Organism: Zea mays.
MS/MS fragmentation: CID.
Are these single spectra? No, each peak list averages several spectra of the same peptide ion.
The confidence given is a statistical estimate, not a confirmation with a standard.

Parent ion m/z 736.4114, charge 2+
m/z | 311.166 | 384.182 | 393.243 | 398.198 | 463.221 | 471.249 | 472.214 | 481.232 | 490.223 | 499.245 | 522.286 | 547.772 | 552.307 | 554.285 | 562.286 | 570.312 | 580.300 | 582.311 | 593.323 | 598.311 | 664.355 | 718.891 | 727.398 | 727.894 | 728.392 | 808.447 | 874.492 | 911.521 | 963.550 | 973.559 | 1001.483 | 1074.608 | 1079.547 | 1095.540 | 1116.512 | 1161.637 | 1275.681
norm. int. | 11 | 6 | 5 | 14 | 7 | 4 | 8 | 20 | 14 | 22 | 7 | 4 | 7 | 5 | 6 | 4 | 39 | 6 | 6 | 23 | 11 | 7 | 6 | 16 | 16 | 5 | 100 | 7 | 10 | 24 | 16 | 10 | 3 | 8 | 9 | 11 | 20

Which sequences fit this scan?
PVNSTVPIAAEVFK (0.99)

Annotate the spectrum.
393.243 (y3); 522.286 (y4); 593.323 (y5); 664.355 (y6); 874.492 (y8); 973.559 (y9); 1074.608 (y10); 1161.637 (y11); 1275.681 (y12); 311.166 (b3); 398.198 (b4); 499.245 (b5); 598.311 (b6); 808.447 (b8); 481.232 (b5-H2O); 580.300 (b6-H2O); 471.249 (a5); 570.312 (a6); 727.398 (precursor-H2O++); 727.894 (precursor-NH3++); 728.392 (precursor-NH3++ M+1)

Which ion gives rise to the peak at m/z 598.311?
Peak m/z 598.311 -> b6: the first 6 residues (PVNSTV), charge 1+.

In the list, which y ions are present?
y3, y4, y5, y6, y8, y9, y10, y11 and y12.